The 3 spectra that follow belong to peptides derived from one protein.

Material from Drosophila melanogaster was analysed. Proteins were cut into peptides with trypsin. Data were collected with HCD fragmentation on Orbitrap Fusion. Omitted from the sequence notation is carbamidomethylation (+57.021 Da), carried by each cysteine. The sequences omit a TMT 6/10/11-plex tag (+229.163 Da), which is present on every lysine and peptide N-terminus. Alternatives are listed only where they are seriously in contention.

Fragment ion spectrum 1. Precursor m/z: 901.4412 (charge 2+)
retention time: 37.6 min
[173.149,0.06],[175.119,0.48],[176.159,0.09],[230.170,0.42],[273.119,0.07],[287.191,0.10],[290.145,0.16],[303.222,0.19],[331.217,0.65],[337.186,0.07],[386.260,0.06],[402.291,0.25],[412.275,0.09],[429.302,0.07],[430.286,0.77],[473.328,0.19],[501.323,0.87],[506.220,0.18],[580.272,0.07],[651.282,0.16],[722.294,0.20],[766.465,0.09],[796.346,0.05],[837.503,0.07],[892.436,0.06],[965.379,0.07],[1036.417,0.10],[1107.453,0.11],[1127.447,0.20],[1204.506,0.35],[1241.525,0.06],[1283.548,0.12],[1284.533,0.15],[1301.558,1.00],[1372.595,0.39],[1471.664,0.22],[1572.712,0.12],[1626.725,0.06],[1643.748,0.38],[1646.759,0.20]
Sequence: TVAPPAANESESEDR
Estimated probability: 99%
Ions assigned:
y12 1301.558
b3 501.323
b2 430.286
b1 331.217
y1 175.119
tag ion 230.170
y13 1372.595
y11 1204.506
a2 402.291
y14 1471.664
y6 722.294
a1 303.222
a3 473.328
y4 506.220
y2 290.145
y12 2+ 651.282
y12-NH3 1284.533
y12-H2O 1283.548
y10 1107.453
y9 1036.417
b2-H2O 412.275
b6 766.465
int(PPAANE) 580.272
int(APPA) 337.186
b7 837.503
y8 965.379
y2-NH3 273.119
p-H2O 2+ 892.436

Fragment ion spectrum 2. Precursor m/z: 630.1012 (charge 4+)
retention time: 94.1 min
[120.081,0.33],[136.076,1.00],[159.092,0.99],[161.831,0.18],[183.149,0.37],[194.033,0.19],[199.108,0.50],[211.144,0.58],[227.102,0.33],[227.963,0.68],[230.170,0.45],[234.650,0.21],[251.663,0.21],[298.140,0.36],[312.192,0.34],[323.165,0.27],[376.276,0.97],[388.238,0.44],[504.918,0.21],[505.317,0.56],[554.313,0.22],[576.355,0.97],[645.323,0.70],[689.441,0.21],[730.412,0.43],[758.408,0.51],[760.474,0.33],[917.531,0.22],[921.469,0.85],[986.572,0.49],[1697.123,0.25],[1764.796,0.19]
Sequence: GTPCIYWLPLTPEAIAEK
Estimated probability: 99%
Ions assigned:
imm. Y 136.076
imm. W 159.092
y1 376.276
y3 576.355
b6 921.469
b4 645.323
int(LP) 211.144
y2 505.317
b5 758.408
int(TP) 199.108
y7 986.572
tag ion 230.170
b2 388.238
a5 730.412
int(LP-CO) 183.149
int(PEA) 298.140
int(PLT) 312.192
int(PE) 227.102
y5 760.474
y4 689.441

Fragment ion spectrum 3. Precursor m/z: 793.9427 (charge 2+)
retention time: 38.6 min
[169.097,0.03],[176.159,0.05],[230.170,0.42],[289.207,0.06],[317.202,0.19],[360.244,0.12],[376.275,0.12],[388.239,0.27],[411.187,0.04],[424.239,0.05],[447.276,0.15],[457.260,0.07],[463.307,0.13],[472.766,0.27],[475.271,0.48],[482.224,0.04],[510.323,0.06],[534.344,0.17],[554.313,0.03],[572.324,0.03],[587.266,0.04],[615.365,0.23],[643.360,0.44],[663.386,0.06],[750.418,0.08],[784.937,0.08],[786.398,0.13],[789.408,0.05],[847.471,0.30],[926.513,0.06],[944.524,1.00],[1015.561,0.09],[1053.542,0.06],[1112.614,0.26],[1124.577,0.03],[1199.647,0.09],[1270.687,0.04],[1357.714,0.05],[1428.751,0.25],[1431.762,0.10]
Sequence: SASPAPPSEASK
Estimated probability: 99%
Ions assigned:
y7 944.524
b3 475.271
b5 643.360
tag ion 230.170
y6 847.471
b2 388.239
y7 2+ 472.766
y9 1112.614
a5 615.365
b1 317.202
y3 534.344
a3 447.276
y2 463.307
y1 376.275
a2 360.244
y8 1015.561
y10 1199.647
p-H2O 2+ 784.937
y5 750.418
b3-H2O 457.260
y7-H2O 926.513
a1 289.207
y4 663.386
b9 1053.542
y6 2+ 424.239
int(PPSE) 411.187
y11 1270.687
int(PPSEA) 482.224
b4 572.324
int(PA) 169.097
b10 1124.577
b4-H2O 554.313

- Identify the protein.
  Acinus, isoform A (Acn, Q9VJ12).

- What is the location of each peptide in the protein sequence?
  TVAPPAANESESEDR (126-140), SASPAPPSEASK (367-378), GTPCIYWLPLTPEAIAEK (666-683).

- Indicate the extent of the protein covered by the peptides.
  In residues: 45 of 739, or 6%.